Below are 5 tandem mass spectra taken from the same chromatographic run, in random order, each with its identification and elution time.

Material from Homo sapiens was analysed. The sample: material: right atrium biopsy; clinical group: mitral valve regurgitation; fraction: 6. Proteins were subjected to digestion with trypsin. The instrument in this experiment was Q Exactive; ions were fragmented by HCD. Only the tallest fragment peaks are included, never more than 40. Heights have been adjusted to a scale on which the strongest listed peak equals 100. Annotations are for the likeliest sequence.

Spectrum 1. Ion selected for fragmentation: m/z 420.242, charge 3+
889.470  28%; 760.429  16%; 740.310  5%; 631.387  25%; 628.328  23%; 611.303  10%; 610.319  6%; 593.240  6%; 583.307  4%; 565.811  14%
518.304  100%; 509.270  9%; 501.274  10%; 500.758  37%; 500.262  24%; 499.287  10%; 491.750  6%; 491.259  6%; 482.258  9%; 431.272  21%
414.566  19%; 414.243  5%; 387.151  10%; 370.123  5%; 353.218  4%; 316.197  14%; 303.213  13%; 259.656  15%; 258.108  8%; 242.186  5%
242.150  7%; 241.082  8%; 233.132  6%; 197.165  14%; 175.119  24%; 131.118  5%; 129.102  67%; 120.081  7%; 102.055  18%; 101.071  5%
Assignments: [(175.119, "y(1) +R"), (303.213, "y(2) +K"), (431.272, "y(3) +Q"), (518.304, "y(4) +S"), (259.656, "y(4)^2+"), (631.387, "y(5) +I"), (316.197, "y(5)^2+"), (760.429, "y(6) +E"), (889.470, "y(7) +E"), (509.270, "y(8)^2+ +Q"), (565.811, "y(9)^2+ +I"), (242.186, "b(2) +KI"), (499.287, "b(4) +QE"), (628.328, "b(5) +E"), (501.274, "y(4)-17"), (500.262, "y(8)-18^2+"), (500.758, "y(8)-17^2+"), (353.218, "b(3)-17"), (482.258, "b(4)-17"), (610.319, "b(5)-18"), (611.303, "b(5)-17"), (414.566, "parent-17^3+"), (242.150, "internal-IQ"), (258.108, "internal-QE"), (387.151, "internal-QEE"), (101.071, "imm(Q)"), (102.055, "imm(E)")]
Plausible peptides: {"KIQEEISQKR": "very high, 99%"}
RT (min): 9.3

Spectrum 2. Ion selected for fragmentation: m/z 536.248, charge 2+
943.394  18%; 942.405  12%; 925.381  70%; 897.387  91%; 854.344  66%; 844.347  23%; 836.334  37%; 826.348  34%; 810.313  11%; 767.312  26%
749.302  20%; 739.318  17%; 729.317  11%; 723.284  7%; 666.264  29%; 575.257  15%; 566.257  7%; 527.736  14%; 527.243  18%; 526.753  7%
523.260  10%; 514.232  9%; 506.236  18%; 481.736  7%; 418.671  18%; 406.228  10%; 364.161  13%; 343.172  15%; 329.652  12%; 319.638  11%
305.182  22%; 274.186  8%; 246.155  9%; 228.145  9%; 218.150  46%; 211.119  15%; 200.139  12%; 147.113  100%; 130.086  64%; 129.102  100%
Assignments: [(147.113, "y(1) +K"), (218.150, "y(2) +A"), (305.182, "y(3) +S"), (406.228, "y(4) +T"), (566.257, "y(5) +C[+57.0215]"), (729.317, "y(6) +Y"), (844.347, "y(7) +D"), (228.145, "b(2) +AR"), (343.172, "b(3) +D"), (506.236, "b(4) +Y"), (666.264, "b(5) +C[+57.0215]"), (767.312, "b(6) +T"), (854.344, "b(7) +S"), (925.381, "b(8) +A"), (129.102, "y(1)-18"), (130.086, "y(1)-17"), (200.139, "y(2)-18"), (211.119, "b(2)-17"), (749.302, "b(6)-18"), (836.334, "b(7)-18"), (418.671, "b(7)-18^2+"), (739.318, "a(6)"), (826.348, "a(7)"), (897.387, "a(8)"), (527.243, "parent-18^2+"), (527.736, "parent-17^2+")]
Plausible peptides: {"ARDYC[+57.0215]TSAK": "very high, 99%"}
RT (min): 5.5

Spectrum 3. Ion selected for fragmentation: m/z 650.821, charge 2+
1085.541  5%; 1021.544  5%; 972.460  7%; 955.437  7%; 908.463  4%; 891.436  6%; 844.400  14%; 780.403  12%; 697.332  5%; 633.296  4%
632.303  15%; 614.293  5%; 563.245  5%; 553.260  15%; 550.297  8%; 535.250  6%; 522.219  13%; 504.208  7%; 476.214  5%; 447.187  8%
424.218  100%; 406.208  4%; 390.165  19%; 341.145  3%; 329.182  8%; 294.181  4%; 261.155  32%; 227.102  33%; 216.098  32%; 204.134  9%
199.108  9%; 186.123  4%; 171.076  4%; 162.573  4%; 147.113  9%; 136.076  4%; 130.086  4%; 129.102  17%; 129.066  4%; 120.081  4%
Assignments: [(147.113, "y(1) +K"), (294.181, "y(2) +F"), (550.297, "y(5) +GQA"), (697.332, "y(6) +M[+15.9949]"), (844.400, "y(7) +F"), (972.460, "y(8) +Q"), (1085.541, "y(9) +L"), (216.098, "b(2) +TN"), (329.182, "b(3) +L"), (129.102, "y(1)-18"), (130.086, "y(1)-17"), (780.403, "y(7)-64"), (908.463, "y(8)-64"), (955.437, "y(8)-17"), (1021.544, "y(9)-64"), (120.081, "imm(F)")]
Plausible peptides: {"TNLQFM[+15.9949]GQAFK": "very high, 99%"}
RT (min): 32.8

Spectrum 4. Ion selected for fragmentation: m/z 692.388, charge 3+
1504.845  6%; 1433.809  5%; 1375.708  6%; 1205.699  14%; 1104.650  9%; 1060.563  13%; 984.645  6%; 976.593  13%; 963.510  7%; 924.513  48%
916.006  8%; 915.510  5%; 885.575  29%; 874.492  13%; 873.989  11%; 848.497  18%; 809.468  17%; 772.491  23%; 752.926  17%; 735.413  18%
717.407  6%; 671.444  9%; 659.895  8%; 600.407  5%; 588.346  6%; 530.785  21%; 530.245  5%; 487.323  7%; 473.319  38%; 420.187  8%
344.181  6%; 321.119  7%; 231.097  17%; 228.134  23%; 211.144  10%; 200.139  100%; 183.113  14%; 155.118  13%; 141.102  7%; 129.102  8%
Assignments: [(473.319, "y(4)"), (588.346, "y(5) +D"), (735.413, "y(6) +F"), (848.497, "y(7) +I"), (976.593, "y(8) +K"), (1104.650, "y(9) +Q"), (1205.699, "y(10) +T"), (659.895, "y(11)^2+ +L"), (1433.809, "y(12) +D"), (717.407, "y(12)^2+"), (1504.845, "y(13) +A"), (752.926, "y(13)^2+"), (809.468, "y(14)^2+ +I"), (873.989, "y(15)^2+ +E"), (924.513, "y(16)^2+ +T"), (228.134, "b(2) +NI"), (129.102, "y(1)-18"), (915.510, "y(16)-18^2+"), (916.006, "y(16)-17^2+"), (200.139, "a(2)"), (231.097, "internal-TE"), (344.181, "internal-ITE"), (874.492, "y(15)^2+ M+1")]
Plausible peptides: {"NITEIADLTQKIFDLRGK": "very high, 99%"}
RT (min): 54.4

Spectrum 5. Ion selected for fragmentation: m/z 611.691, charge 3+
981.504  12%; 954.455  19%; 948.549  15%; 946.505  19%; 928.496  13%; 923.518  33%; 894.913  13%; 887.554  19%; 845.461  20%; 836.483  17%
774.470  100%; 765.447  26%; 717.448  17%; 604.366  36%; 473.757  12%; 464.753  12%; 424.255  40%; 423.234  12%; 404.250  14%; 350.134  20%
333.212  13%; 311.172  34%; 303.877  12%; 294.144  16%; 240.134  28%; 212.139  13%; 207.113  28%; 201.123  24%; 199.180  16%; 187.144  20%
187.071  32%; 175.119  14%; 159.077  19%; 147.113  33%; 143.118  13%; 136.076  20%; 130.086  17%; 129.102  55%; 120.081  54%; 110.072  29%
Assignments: [(147.113, "y(1) +K"), (333.212, "y(3) +SV"), (404.250, "y(4) +A"), (604.366, "y(6) +SL"), (717.448, "y(7) +L"), (774.470, "y(8) +G"), (887.554, "y(9) +L"), (845.461, "b(7)"), (423.234, "b(7)^2+"), (946.505, "b(8) +T"), (473.757, "b(8)^2+"), (129.102, "y(1)-18"), (130.086, "y(1)-17"), (928.496, "b(8)-18"), (464.753, "b(8)-18^2+"), (159.077, "internal-AS"), (187.071, "internal-AD"), (201.123, "internal-LS"), (120.081, "imm(F)")]
Plausible peptides: {"KRVQFADTLGLSLASVK": "very high, 99%"}
RT (min): 42.5